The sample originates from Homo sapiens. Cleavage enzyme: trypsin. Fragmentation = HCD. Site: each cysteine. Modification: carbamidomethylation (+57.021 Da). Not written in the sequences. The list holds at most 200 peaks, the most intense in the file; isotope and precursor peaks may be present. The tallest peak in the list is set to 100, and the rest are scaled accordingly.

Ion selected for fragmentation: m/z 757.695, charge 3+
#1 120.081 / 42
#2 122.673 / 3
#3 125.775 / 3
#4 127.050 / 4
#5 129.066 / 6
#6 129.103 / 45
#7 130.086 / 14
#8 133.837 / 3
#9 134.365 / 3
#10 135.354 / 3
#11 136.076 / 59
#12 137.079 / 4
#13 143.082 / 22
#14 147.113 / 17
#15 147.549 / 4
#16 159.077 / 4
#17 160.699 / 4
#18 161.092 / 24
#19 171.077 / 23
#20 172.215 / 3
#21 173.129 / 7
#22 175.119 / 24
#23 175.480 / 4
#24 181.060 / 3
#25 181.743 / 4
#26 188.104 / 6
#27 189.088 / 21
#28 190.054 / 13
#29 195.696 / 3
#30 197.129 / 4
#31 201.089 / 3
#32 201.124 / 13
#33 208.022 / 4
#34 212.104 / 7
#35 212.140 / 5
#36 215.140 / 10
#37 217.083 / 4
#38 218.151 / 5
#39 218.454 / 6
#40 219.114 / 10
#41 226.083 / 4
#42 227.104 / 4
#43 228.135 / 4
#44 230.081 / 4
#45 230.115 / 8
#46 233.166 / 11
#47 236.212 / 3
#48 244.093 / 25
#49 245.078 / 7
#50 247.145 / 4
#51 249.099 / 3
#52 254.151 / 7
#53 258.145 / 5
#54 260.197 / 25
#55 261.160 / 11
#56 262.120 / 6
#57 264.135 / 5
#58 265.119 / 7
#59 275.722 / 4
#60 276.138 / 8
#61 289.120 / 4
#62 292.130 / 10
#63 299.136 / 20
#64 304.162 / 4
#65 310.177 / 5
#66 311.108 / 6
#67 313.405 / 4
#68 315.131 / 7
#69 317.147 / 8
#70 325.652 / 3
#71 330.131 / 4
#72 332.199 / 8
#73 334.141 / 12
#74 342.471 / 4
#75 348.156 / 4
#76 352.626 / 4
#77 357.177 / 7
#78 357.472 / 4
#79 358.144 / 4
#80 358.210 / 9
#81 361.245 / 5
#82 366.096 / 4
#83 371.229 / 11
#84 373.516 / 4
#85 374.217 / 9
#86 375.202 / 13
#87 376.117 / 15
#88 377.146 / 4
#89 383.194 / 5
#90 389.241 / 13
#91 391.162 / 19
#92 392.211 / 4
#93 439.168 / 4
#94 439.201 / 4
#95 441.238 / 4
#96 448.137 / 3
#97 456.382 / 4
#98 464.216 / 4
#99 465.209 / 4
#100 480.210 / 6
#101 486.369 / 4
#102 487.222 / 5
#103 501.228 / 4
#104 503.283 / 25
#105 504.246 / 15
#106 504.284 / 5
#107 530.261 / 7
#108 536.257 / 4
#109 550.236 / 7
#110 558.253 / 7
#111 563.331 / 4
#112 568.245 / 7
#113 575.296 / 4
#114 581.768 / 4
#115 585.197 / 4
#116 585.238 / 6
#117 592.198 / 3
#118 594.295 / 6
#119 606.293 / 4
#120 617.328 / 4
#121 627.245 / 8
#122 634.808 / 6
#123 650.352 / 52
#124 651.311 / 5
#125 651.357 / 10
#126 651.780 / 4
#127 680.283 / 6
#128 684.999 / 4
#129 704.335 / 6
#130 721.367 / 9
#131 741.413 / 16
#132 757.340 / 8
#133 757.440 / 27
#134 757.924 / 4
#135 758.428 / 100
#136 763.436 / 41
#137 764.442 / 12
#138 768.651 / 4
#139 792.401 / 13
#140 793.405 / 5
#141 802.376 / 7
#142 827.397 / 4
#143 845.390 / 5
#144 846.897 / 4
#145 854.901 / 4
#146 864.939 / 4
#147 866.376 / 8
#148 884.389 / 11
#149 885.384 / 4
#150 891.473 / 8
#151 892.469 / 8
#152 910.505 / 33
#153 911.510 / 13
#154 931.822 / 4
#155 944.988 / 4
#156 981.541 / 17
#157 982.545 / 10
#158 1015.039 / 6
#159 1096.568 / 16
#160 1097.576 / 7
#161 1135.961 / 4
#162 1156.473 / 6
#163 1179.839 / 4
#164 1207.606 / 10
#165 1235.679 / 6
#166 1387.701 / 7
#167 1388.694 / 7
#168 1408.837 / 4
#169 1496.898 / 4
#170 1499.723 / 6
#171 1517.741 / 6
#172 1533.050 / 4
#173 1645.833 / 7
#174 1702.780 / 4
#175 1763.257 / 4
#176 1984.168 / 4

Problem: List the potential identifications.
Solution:
  STQYM(ox)KEYQDAFLFNELK [99%]

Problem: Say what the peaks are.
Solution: 136.08 imm Y, 650.35 y(5), 129.10 y(1)-H2O, 120.08 imm F, 763.44 y(6), 910.51 y(7), 244.09 int QD, 503.28 y(4), 260.20 y(2), 161.09 a(2), 171.08 b(2)-H2O, 189.09 b(2), 299.14 b(3)-H2O, 391.16 int FNE, 147.11 y(1), 981.54 y(8), 1096.57 y(9), 504.25 int LFNE, 130.09 y(1)-NH3, 911.51 y(7) isotope, 375.20 int LFN, 389.24 y(3), 334.14 int DAF, 764.44 y(6) isotope, 233.17 int FL-CO, 261.16 int FL, 371.23 y(3)-H2O, 884.39 b(7), 982.55 y(8) isotope, 651.36 y(5) isotope, 292.13 int QY, 219.11 int AF, 1207.61 y(10)-NH3, 627.25 b(5), 317.15 b(3), 276.14 int M(ox)K, 230.12 int TQ, 866.38 b(7)-H2O, 332.20 int AFL, 1097.58 y(9) isotope, 315.13 int QDA, 212.10 int TQ-H2O, 357.18 int NEL, 568.25 int YM(ox)KE, 1387.70 y(11), 1388.69 y(11) isotope, 262.12 int FN, 311.11 int YM(ox), 480.21 b(4), 264.14 int QY-CO, 504.28 y(4) isotope, 258.15 int KE, 439.20 int YM(ox)K, 885.38 b(7) isotope, 137.08 imm Y isotope, 439.17 int QYM(ox)

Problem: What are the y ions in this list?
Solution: y1, y2, y3, y4, y5, y6, y7, y8, y9 and y11.

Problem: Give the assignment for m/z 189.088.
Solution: That peak, m/z 189.088, is b(2): the first 2 residues (ST), charge 1+.